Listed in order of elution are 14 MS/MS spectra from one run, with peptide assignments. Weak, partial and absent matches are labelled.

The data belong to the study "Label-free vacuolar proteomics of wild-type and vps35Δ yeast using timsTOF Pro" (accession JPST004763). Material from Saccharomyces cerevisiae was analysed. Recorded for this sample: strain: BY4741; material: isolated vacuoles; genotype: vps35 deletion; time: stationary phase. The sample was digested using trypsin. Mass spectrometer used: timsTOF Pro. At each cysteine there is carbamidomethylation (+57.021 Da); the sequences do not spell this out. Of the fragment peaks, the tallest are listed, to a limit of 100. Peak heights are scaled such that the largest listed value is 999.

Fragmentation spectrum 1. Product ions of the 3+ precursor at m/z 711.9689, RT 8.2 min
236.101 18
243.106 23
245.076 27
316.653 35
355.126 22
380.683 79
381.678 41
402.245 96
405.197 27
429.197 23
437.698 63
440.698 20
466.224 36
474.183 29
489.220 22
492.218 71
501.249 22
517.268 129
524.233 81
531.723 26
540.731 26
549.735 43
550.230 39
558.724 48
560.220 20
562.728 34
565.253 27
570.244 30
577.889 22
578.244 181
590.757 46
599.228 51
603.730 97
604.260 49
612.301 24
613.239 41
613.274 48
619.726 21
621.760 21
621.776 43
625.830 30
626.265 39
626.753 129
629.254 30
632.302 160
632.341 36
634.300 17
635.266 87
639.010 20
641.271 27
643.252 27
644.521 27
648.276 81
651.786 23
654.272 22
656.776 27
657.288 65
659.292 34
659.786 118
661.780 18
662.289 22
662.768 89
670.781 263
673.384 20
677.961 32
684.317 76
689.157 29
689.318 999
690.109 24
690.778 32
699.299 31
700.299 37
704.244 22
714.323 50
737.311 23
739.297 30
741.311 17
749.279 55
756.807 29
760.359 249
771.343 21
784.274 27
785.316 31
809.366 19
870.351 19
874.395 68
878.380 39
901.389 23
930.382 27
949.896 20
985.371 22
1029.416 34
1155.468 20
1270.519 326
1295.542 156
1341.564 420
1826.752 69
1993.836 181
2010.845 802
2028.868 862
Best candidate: unknown

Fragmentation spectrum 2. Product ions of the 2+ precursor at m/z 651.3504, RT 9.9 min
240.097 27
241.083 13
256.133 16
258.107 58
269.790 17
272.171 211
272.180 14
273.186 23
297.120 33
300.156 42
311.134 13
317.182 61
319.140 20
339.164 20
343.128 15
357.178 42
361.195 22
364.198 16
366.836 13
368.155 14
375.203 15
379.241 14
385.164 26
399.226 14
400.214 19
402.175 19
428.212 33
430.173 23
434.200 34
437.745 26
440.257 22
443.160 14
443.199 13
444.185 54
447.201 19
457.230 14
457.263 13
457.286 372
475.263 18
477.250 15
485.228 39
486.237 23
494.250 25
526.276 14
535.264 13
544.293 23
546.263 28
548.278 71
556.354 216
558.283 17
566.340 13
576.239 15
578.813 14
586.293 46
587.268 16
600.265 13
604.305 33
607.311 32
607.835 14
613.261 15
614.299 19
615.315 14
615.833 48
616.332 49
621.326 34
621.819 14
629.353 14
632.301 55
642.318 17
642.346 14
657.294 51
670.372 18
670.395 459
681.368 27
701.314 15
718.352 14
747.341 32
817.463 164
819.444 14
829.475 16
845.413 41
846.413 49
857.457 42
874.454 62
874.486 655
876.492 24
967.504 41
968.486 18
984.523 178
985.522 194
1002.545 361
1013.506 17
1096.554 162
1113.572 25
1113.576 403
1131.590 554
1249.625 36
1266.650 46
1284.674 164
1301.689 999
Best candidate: unidentified

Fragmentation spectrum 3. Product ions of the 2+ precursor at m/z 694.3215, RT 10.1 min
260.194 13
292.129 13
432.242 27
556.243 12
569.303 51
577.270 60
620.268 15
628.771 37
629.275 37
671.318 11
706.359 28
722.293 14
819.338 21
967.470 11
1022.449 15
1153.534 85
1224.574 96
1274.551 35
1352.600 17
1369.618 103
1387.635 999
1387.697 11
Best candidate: no reliable match

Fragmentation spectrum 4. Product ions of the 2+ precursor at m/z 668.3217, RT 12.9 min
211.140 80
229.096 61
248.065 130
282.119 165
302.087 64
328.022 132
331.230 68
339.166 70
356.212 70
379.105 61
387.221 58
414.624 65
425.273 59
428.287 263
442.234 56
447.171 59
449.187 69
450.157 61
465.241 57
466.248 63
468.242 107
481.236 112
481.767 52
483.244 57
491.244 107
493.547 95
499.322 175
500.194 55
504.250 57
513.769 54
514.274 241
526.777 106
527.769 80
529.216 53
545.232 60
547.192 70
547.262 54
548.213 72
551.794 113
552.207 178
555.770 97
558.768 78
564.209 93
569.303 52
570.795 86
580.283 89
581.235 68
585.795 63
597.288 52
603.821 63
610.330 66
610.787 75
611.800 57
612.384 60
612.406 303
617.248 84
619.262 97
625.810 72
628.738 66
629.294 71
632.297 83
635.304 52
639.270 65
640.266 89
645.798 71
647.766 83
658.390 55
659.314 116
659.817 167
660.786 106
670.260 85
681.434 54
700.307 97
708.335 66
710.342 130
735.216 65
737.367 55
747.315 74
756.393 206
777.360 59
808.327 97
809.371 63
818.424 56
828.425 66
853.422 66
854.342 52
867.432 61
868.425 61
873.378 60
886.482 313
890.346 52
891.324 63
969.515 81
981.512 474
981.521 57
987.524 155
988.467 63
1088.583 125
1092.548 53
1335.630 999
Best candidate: no confident match

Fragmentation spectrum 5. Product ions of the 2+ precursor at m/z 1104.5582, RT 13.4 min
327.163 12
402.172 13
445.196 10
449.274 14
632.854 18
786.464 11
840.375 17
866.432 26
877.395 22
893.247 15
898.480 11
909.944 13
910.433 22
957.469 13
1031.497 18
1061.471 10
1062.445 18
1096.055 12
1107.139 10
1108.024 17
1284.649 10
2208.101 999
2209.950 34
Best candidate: none found

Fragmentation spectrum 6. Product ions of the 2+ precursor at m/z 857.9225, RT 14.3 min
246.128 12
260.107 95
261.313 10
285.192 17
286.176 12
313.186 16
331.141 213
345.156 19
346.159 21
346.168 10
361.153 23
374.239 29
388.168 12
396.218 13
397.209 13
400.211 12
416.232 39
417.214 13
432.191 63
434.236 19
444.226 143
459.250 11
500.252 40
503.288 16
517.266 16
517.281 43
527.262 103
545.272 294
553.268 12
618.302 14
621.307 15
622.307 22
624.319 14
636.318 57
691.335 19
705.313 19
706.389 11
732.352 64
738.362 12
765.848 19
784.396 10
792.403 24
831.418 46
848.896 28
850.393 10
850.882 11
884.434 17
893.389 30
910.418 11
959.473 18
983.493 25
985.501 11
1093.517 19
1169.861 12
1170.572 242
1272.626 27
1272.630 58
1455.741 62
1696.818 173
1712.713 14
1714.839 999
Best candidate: unassigned

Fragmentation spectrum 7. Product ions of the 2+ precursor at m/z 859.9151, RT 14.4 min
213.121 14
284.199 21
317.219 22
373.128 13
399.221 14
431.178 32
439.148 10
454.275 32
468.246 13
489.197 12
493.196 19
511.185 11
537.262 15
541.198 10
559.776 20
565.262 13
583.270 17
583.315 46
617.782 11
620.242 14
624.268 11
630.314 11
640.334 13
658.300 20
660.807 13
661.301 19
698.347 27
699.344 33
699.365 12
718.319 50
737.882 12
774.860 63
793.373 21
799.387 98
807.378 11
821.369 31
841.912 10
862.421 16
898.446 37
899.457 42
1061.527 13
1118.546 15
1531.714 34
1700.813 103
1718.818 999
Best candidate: unidentified

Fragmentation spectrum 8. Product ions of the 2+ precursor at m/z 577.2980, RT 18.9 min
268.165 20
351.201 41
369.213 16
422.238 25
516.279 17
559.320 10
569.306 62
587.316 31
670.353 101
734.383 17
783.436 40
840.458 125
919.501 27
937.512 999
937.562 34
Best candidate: no reliable match

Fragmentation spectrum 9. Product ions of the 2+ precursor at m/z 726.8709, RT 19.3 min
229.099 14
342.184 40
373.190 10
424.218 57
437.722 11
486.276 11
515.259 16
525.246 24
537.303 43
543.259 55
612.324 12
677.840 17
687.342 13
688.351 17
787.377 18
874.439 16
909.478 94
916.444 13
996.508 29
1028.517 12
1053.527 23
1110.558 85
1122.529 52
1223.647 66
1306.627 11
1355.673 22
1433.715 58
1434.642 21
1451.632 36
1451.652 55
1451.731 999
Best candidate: unassigned

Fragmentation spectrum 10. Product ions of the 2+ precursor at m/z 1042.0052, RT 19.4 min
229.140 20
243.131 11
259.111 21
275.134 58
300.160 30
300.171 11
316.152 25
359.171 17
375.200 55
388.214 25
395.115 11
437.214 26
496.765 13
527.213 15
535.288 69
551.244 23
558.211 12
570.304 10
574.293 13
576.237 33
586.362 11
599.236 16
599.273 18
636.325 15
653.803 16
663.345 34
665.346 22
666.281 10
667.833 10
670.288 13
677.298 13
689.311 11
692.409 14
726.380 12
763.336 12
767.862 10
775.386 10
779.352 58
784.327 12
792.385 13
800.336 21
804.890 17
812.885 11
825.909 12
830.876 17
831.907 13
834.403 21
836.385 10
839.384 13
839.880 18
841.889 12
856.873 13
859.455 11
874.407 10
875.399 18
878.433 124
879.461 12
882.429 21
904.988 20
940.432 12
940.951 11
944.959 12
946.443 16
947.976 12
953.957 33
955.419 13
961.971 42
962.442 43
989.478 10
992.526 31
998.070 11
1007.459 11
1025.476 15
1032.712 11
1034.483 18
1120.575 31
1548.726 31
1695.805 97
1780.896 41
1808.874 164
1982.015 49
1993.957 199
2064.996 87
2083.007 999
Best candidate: unassigned

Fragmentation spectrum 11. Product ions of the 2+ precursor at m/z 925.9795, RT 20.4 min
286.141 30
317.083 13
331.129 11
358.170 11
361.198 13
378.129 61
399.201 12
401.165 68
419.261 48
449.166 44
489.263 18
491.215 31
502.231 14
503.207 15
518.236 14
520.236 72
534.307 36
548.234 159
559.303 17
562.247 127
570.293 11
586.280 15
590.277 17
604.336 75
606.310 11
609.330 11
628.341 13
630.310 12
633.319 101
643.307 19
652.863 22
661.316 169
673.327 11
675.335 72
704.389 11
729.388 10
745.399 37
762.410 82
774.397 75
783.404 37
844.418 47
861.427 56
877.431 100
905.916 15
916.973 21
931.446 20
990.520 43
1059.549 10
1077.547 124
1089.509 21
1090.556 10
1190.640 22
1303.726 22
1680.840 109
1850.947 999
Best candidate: none found

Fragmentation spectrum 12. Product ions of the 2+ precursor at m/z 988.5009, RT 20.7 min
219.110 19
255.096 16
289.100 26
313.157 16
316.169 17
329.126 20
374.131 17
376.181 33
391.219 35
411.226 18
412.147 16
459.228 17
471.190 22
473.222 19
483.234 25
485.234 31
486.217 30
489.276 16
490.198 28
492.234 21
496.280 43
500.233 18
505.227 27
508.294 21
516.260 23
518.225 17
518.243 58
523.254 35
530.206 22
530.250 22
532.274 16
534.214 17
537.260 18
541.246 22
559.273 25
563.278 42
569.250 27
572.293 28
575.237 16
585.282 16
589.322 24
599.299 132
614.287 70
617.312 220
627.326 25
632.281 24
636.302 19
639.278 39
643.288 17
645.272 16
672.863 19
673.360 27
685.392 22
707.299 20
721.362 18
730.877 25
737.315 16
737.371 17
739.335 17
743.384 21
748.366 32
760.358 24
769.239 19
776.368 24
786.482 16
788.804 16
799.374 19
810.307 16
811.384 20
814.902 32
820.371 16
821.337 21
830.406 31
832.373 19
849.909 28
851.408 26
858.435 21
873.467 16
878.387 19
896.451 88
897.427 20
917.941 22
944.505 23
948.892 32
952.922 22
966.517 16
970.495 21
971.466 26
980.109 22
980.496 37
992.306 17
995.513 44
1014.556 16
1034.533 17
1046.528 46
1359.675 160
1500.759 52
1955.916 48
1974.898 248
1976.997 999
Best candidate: no confident match

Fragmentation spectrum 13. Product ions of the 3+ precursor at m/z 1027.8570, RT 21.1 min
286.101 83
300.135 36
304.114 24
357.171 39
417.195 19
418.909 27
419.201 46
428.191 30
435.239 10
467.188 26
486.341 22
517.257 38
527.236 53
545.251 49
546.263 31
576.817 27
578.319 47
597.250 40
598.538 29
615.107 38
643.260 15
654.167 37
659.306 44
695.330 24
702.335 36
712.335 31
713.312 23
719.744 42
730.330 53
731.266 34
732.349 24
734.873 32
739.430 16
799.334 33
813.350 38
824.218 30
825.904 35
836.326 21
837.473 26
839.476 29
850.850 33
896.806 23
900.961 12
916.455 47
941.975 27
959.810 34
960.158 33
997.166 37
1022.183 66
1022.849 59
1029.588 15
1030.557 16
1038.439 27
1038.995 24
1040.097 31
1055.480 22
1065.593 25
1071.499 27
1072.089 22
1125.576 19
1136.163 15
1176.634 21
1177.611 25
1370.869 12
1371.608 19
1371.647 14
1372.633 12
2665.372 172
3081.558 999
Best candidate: no reliable match

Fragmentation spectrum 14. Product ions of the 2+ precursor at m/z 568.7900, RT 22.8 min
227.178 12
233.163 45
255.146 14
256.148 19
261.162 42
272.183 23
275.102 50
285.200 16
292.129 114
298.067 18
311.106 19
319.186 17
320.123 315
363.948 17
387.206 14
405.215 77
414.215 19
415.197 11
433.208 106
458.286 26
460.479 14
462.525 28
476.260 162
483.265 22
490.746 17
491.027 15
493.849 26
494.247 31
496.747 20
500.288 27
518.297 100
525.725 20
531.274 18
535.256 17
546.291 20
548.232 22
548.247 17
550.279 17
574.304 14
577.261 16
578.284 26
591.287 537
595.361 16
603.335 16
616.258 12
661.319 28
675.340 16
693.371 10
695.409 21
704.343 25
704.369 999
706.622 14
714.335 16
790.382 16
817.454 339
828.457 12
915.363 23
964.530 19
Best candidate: no confident match